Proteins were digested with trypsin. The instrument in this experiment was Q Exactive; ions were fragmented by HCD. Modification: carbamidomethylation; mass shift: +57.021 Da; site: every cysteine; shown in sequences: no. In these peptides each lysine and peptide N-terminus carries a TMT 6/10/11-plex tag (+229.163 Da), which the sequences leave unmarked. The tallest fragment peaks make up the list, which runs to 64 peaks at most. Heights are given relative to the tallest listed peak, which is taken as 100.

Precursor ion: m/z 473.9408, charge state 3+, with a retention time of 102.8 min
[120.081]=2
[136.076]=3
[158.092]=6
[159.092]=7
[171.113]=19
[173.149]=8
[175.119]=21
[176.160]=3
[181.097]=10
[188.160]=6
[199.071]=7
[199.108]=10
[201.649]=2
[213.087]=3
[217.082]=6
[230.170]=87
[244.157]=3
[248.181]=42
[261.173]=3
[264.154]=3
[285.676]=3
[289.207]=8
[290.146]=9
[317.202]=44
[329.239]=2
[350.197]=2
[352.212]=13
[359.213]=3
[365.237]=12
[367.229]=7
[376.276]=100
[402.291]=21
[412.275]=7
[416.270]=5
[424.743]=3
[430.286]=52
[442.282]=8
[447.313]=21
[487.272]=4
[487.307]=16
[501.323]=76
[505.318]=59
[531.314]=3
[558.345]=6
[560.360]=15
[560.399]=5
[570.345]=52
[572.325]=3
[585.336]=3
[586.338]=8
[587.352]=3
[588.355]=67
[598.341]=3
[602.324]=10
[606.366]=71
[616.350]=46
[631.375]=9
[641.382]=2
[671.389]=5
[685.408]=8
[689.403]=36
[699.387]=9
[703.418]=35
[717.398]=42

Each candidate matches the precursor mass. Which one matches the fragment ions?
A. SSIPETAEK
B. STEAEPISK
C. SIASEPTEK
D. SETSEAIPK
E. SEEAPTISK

C: SIASEPTEK. Matched b and y ions: 3 for A, 2 for B, 10 for C, 2 for D and 2 for E.

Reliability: very strong
Explained peaks:
171.113 internal PT-CO
181.097 internal PT-H2O
199.071 internal SE-H2O
199.108 internal PT
217.082 internal SE
230.170 intact tag
244.157 y2-H2O++
289.207 a1
317.202 b1
352.212 y4++
376.276 y1
402.291 a2
412.275 b2-H2O
430.286 b2
487.307 y2-H2O
501.323 b3
505.318 y2
560.360 a4
570.345 b4-H2O
588.355 b4
606.366 y3
685.408 y4-H2O
689.403 a5
699.387 b5-H2O
703.418 y4
717.398 b5